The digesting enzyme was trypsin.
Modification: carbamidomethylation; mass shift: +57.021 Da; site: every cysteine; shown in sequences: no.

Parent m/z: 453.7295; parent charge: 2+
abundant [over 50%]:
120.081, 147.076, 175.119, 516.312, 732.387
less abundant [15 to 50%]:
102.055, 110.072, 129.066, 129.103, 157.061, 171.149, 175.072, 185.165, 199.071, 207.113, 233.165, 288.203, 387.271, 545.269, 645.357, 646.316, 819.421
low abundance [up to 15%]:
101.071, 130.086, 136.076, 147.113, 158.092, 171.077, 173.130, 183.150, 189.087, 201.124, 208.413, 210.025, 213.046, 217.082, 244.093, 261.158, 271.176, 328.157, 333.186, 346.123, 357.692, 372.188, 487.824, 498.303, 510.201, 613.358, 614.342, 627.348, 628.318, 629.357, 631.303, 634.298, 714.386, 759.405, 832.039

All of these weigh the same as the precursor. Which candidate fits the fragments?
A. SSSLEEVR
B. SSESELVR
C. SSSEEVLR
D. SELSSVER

C, sequence SSSEEVLR.

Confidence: 99%
Identified fragments: {"732.387": "y6", "516.312": "y4", "147.076": "a2", "175.119": "y1", "645.357": "y5", "102.055": "imm E", "387.271": "y3", "288.203": "y2", "175.072": "b2", "157.061": "b2-H2O", "199.071": "int. SE-H2O", "819.421": "y7", "217.082": "int. SE", "189.087": "int. SE-CO", "244.093": "b3-H2O", "498.303": "y4-H2O", "158.092": "y1-NH3", "271.176": "y2-NH3", "627.348": "y5-H2O", "357.692": "y6-H2O^2", "346.123": "int. SEE"}